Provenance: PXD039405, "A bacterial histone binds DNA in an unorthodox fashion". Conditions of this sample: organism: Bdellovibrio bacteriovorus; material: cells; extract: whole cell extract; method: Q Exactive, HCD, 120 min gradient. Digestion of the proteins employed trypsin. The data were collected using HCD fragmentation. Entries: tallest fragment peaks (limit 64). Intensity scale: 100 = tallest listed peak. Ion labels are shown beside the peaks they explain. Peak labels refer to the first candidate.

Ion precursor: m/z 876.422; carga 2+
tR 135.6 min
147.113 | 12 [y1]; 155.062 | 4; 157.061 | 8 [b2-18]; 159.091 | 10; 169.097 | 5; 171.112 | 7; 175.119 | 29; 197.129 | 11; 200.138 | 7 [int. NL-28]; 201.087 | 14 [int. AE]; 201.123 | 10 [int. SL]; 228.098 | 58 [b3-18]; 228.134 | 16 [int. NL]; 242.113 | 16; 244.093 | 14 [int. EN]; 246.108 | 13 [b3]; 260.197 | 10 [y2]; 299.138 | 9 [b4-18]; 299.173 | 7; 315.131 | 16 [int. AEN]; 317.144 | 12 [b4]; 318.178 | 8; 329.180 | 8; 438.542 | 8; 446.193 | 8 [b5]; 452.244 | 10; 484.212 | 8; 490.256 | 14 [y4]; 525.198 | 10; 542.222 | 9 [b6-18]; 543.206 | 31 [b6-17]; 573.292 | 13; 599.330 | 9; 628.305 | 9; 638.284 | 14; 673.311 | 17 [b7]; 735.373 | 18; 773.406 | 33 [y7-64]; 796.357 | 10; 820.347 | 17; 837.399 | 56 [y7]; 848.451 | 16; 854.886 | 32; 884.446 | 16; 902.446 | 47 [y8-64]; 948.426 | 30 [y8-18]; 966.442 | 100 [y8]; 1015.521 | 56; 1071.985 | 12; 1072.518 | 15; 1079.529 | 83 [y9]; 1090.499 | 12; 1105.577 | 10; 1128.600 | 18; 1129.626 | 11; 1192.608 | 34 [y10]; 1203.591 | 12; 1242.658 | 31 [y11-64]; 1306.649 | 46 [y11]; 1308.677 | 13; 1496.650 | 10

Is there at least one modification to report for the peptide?
Yes, modified as follows: oxidation on M12.

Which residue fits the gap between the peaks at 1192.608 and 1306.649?
Taking the difference yields 114.041, in agreement with asparagine (N), residue mass 114.043.

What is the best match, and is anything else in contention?
1. SSAAENLIESLM[+15.9949]DDLK	99%

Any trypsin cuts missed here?
Missed cleavages: none.

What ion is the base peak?
m/z: 966.442 | Ion: y8 | Description: the last 8 residues (ESLMDDLK), charge 1+

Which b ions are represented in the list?
b3, b4, b5 and b7.

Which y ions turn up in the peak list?
y1, y2, y4, y7, y8, y9, y10 and y11.